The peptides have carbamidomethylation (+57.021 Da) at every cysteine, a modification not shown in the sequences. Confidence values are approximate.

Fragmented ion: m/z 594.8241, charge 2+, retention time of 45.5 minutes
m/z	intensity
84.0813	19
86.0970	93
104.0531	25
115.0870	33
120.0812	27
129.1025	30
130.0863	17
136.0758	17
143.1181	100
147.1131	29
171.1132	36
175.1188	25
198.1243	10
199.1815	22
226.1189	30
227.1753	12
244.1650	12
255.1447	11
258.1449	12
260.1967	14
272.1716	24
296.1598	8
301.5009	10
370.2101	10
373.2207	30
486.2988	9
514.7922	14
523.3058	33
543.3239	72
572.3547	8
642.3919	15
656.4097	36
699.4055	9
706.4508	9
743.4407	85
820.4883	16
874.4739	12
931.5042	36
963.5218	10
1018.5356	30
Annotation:
m/z 143.1181: a2
m/z 86.0970: imm. L/I
m/z 743.4407: y7
m/z 543.3239: y5
m/z 656.4097: y6
m/z 931.5042: y9
m/z 171.1132: b2
m/z 1018.5356: y10
m/z 373.2207: y3
m/z 104.0531: imm. M
m/z 175.1188: y1
m/z 272.1716: y2
m/z 874.4739: y8
m/z 258.1449: b3
m/z 255.1447: y2-NH3
m/z 486.2988: y4
Plausible peptides:
- GLSGMSLGITPR | 0.99
Mods: none
Elemental formula: C50H89N15O16S
Theoretical neutral mass: 1187.6332 Da
Precursor error: +0.3 ppm
Matched intensity: 61%
Cleavages seen: 10 of 11
From protein: Iron-sulfur cluster carrier protein (OGH68_24060, A0ABY6IE63)
Protein positions: 363-374
Species: Streptomyces peucetius
Neutral mass: 1187.634 Da
Order taken from the database: G1-L2

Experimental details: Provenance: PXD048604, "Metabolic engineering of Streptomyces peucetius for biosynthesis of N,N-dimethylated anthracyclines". In terms of species, the sample is from Streptomyces peucetius subsp. caesius. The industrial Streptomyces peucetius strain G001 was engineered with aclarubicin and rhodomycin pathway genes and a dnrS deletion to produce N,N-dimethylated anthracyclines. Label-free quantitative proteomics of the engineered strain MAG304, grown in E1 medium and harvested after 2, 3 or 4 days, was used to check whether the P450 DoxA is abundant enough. Cleaved with trypsin. Instrument = Q Exactive HF; fragmentation = HCD.